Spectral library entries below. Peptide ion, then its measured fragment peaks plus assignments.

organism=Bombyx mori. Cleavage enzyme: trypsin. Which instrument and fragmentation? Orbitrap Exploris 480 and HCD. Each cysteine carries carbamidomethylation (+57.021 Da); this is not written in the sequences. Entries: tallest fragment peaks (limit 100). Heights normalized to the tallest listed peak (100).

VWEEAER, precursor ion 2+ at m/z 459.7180
<peaks>
- 99.092 (3),
- 101.071 (3),
- 102.055 (5) Imm-E,
- 110.072 (35),
- 112.087 (5) Imm-R-NH3,
- 116.071 (3),
- 120.081 (39),
- 127.087 (65),
- 128.107 (5),
- 129.102 (42),
- 130.066 (6),
- 130.087 (11),
- 132.081 (14),
- 136.076 (13),
- 143.119 (4),
- 147.113 (29),
- 157.134 (3),
- 158.093 (7) y1-NH3,
- 159.092 (29) Imm-W,
- 166.061 (7),
- 169.134 (6),
- 170.061 (15),
- 173.129 (3),
- 175.120 (37) y1,
- 186.124 (7),
- 187.087 (19),
- 187.108 (3),
- 196.145 (4),
- 197.093 (5),
- 197.129 (13),
- 201.087 (3),
- 209.140 (3),
- 214.119 (81),
- 215.120 (6),
- 216.102 (3),
- 219.150 (9),
- 220.109 (4),
- 225.099 (3),
- 228.172 (5),
- 232.142 (6),
- 237.135 (6),
- 240.135 (3),
- 244.166 (5),
- 246.182 (40),
- 253.094 (4),
- 255.150 (4),
- 258.161 (27) a2,
- 269.126 (3),
- 272.176 (7),
- 286.156 (13) b2,
- 288.203 (6),
- 299.104 (3),
- 313.188 (16),
- 314.188 (3),
- 328.056 (5),
- 331.206 (4),
- 338.190 (4),
- 343.199 (11),
- 356.049 (8),
- 358.172 (4) y3-NH3,
- 360.226 (18),
- 375.200 (15) y3,
- 376.192 (3),
- 401.673 (10) y6-NH3++,
- 409.738 (4),
- 432.261 (4),
- 441.226 (4),
- 441.729 (8),
- 442.238 (3),
- 442.263 (4),
- 450.729 (6),
- 486.222 (5),
- 491.262 (3),
- 503.298 (3),
- 504.240 (27) y4,
- 527.293 (3),
- 544.274 (4),
- 545.267 (6),
- 546.273 (8),
- 547.273 (10),
- 556.270 (3),
- 562.288 (10),
- 590.327 (6),
- 602.292 (3),
- 615.275 (13) b5,
- 619.308 (12),
- 628.325 (4),
- 630.305 (3),
- 633.285 (100) y5,
- 638.817 (3),
- 641.291 (3),
- 659.302 (6),
- 661.366 (11),
- 674.370 (8),
- 732.389 (6),
- 745.433 (5),
- 762.413 (12),
- 763.418 (13),
- 819.364 (43) y6,
- 943.437 (4)
</peaks>
ID confidence: 0.99